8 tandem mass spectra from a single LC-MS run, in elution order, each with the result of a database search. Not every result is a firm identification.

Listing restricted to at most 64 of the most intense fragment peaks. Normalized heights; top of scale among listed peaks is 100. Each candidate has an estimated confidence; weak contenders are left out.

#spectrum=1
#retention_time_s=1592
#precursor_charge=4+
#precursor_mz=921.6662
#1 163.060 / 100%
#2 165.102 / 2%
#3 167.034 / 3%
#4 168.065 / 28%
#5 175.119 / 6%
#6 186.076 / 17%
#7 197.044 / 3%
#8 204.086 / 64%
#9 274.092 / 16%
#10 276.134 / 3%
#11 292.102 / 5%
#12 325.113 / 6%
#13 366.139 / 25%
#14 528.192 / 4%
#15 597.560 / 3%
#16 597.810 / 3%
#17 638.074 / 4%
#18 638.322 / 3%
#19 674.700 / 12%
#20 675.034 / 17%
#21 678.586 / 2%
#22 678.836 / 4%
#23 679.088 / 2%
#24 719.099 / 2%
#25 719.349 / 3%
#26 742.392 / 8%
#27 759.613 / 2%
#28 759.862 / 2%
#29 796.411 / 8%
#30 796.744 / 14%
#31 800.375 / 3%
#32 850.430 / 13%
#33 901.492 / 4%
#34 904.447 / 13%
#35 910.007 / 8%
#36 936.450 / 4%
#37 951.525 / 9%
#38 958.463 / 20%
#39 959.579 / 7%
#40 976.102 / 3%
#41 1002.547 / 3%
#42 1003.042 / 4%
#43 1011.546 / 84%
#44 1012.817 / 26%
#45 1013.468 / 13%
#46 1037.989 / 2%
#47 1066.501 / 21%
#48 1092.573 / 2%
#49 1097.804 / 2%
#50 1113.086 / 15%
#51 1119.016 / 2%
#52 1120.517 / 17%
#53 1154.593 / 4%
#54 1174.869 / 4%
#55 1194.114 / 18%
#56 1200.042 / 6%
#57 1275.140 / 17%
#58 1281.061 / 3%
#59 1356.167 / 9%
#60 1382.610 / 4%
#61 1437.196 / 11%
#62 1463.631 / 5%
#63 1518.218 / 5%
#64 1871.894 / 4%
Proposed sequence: FQVNNTRPPHVQLLR, glycosylated (about 1865 Da of glycan, composition uncertain)
Probability correct: 90%
Fragment ions: 168.065 (HexNAc-2H2O) | 175.119 (y1) | 186.076 (HexNAc-H2O) | 204.086 (HexNAc) | 276.134 (b2) | 366.139 (HexHexNAc) | 528.192 (Hex2HexNAc) | 597.560 (Y3⁴⁺) | 597.810 (Y3⁴⁺ M+1) | 638.074 (Y4⁴⁺) | 638.322 (Y4⁴⁺ M+1) | 674.700 (Y1³⁺) | 675.034 (Y1³⁺ M+1) | 678.586 (Y5⁴⁺) | 678.836 (Y5⁴⁺ M+1) | 679.088 (Y5⁴⁺ M+2) | 742.392 (Y2³⁺) | 796.411 (Y3³⁺) | 796.744 (Y3³⁺ M+1) | 850.430 (Y4³⁺) | 904.447 (Y5³⁺) | 910.007 (Y0²⁺) | 959.579 (y8) | 1011.546 (Y1²⁺) | 1113.086 (Y2²⁺) | 1194.114 (Y3²⁺) | 1275.140 (Y4²⁺) | 1356.167 (Y5²⁺)

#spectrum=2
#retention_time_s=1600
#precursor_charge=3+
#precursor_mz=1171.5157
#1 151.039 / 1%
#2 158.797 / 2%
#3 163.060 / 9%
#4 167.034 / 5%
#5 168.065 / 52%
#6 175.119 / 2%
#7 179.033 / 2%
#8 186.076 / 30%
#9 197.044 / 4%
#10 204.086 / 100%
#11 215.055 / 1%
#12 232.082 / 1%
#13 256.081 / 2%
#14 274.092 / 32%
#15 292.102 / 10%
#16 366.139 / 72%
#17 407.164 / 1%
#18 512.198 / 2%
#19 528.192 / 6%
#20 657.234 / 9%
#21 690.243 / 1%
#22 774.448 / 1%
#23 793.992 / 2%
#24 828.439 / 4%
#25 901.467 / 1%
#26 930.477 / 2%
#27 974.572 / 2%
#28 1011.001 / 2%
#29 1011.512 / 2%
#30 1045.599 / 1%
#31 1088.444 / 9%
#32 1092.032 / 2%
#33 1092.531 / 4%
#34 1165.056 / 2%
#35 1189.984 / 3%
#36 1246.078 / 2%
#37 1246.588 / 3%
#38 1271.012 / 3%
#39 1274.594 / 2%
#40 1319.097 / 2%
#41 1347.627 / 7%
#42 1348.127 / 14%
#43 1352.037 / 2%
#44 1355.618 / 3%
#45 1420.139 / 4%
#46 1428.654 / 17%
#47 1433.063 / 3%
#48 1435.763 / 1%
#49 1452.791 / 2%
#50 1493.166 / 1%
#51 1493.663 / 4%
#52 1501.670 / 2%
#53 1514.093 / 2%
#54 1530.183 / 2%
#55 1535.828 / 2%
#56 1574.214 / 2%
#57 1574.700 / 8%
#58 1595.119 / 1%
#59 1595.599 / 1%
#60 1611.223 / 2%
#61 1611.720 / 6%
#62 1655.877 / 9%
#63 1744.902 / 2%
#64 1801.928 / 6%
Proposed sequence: GVHN(HexNAc4Hex5Fuc1NeuAc1)ASLALSASIGR
Probability correct: 90%
Precursor mass error: +1.7 ppm
Intensity explained: 70%
Fragment ions: 168.065 (HexNAc-2H2O) | 175.119 (y1) | 186.076 (HexNAc-H2O) | 204.086 (HexNAc) | 274.092 (NeuAc-H2O) | 292.102 (NeuAc) | 366.139 (HexHexNAc) | 512.198 (HexHexNAcFuc) | 528.192 (Hex2HexNAc) | 657.234 (HexHexNAcNeuAc) | 774.448 (y8) | 828.439 (Y1²⁺) | 901.467 (Y1+Fuc²⁺) | 974.572 (y10) | 1011.001 (Y3²⁺) | 1045.599 (y11) | 1092.032 (Y4²⁺) | 1092.531 (Y4²⁺ M+1) | 1452.791 (Y0) | 1655.877 (Y1) | 1801.928 (Y1+Fuc)

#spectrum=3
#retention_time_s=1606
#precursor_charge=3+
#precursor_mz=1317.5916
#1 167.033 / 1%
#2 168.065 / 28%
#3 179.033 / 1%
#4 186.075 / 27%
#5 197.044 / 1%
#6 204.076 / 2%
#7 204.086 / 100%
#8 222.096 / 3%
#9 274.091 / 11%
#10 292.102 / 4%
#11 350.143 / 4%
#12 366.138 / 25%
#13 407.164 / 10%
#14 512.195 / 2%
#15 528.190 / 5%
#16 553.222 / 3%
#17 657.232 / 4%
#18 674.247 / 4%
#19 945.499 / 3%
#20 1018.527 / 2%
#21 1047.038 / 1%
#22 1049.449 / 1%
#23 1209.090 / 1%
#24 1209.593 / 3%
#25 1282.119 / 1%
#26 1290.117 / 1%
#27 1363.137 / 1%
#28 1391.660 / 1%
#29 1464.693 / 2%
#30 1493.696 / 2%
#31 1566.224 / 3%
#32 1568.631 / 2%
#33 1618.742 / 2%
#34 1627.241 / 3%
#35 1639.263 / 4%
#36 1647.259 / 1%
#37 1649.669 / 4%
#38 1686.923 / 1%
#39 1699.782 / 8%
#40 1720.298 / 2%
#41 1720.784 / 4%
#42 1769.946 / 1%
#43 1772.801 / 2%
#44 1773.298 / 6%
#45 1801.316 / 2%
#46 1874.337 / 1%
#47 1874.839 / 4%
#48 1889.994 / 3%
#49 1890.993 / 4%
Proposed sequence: unidentified

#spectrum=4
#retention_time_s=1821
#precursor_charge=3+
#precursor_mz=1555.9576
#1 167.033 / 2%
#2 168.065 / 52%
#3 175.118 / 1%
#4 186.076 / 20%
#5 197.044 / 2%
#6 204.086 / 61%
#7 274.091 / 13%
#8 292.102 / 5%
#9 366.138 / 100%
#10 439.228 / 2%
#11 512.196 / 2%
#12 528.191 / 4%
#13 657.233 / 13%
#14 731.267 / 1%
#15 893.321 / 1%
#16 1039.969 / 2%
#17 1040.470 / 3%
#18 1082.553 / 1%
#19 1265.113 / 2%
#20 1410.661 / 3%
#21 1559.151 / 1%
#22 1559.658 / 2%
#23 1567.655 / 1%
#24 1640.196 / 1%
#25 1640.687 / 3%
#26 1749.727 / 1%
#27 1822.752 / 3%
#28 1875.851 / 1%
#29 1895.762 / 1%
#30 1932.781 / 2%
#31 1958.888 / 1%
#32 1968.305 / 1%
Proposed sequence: none found

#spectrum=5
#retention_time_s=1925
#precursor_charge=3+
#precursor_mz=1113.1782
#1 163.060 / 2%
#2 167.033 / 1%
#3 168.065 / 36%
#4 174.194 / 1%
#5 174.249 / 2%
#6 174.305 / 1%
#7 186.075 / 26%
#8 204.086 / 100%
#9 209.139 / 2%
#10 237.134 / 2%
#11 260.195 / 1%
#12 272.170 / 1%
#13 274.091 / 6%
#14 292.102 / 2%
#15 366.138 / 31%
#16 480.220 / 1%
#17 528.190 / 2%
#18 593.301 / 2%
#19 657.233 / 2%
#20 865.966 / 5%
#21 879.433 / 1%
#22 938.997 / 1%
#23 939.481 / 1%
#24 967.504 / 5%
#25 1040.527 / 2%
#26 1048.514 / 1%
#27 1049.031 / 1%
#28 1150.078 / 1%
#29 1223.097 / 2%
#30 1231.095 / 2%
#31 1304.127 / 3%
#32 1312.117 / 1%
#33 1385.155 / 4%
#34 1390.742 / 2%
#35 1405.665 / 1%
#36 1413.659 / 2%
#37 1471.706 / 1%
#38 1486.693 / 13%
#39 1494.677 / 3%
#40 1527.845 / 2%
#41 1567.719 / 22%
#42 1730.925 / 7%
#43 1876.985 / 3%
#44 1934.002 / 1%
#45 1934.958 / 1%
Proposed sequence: HVNEINATIYLLK, glycosylated (about 1810 Da of glycan, composition uncertain)
Probability correct: 90%
Fragment ions: 168.065 (HexNAc-2H2O) | 186.075 (HexNAc-H2O) | 204.086 (HexNAc) | 209.139 (a2) | 237.134 (b2) | 260.195 (y2) | 366.138 (HexHexNAc) | 480.220 (b4) | 528.190 (Hex2HexNAc) | 593.301 (b5) | 865.966 (Y1²⁺) | 879.433 (b8) | 938.997 (Y1+Fuc²⁺) | 967.504 (Y2²⁺) | 1040.527 (Y2+Fuc²⁺) | 1527.845 (Y0) | 1730.925 (Y1) | 1876.985 (Y1+Fuc) | 1934.002 (Y2)

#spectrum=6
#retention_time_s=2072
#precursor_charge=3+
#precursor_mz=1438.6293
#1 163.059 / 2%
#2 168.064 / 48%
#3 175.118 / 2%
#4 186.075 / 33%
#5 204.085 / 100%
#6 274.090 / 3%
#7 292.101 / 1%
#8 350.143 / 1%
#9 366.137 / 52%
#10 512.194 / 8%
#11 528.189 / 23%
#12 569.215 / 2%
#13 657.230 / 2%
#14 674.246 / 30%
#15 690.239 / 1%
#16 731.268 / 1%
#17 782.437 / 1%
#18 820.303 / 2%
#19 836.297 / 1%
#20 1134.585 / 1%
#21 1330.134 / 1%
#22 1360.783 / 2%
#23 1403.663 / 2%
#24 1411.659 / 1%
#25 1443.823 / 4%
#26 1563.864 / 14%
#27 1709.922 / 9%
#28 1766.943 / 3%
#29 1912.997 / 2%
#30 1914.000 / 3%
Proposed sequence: unidentified

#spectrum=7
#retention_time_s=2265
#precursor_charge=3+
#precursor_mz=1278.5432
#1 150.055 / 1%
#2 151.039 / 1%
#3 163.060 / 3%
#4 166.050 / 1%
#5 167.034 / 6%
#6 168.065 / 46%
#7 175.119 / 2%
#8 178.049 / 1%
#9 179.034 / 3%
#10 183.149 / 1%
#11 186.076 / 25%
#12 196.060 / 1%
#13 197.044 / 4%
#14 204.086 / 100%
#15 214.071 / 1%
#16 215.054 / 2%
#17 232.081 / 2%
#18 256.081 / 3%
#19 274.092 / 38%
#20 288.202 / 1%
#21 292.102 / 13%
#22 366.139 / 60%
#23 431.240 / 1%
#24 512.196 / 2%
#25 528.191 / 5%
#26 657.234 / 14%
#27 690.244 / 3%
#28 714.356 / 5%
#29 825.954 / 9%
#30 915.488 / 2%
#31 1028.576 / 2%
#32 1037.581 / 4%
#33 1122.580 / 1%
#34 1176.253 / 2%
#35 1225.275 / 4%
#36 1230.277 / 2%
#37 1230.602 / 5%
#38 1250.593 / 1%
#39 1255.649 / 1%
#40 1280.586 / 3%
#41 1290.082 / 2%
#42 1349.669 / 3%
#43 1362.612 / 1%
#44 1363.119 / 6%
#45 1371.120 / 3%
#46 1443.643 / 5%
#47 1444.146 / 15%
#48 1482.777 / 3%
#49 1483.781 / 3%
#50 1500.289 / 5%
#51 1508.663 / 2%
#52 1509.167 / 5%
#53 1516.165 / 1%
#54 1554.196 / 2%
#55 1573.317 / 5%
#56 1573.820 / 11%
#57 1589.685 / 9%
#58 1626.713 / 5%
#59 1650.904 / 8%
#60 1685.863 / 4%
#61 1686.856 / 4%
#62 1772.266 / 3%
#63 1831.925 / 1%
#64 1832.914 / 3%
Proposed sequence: N(HexNAc4Hex5Fuc1NeuAc2)LSMPLLPADFHK
Probability correct: 90%
Precursor mass error: +1.9 ppm
Intensity explained: 67%
Fragment ions: 168.065 (HexNAc-2H2O) | 186.076 (HexNAc-H2O) | 204.086 (HexNAc) | 274.092 (NeuAc-H2O) | 292.102 (NeuAc) | 366.139 (HexHexNAc) | 431.240 (y3) | 512.196 (HexHexNAcFuc) | 528.191 (Hex2HexNAc) | 657.234 (HexHexNAcNeuAc) | 714.356 (y6) | 1037.581 (y9) | 1255.649 (y11) | 1482.777 (Y0) | 1483.781 (Y0 M+1) | 1685.863 (Y1) | 1686.856 (Y1 M+1) | 1831.925 (Y1+Fuc) | 1832.914 (Y1+Fuc M+1)

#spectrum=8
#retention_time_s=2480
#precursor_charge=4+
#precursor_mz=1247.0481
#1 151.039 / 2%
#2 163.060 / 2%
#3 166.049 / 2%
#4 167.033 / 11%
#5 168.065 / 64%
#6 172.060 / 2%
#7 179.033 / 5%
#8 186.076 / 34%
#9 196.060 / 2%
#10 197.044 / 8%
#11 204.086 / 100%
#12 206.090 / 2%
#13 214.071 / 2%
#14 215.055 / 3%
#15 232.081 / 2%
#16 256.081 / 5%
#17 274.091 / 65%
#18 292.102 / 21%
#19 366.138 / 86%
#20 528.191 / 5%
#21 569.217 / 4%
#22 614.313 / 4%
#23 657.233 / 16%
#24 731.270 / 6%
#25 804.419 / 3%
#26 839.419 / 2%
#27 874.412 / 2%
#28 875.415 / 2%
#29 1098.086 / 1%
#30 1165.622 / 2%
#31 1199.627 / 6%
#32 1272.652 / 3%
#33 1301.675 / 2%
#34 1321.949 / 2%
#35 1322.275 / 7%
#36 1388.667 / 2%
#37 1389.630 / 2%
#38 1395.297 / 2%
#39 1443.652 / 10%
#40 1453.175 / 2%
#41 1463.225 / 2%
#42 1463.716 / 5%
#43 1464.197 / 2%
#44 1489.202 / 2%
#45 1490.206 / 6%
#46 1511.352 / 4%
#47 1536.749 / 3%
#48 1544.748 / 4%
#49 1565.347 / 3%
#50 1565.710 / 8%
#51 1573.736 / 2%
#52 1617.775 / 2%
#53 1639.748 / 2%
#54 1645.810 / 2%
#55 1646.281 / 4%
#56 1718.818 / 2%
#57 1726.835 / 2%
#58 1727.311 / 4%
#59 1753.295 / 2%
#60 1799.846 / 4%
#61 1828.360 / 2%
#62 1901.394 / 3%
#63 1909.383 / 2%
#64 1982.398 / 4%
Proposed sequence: no reliable match

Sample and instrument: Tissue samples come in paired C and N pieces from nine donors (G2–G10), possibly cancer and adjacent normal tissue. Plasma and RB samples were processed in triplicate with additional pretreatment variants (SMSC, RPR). Digestion protease: trypsin. Fragmentation used: HCD.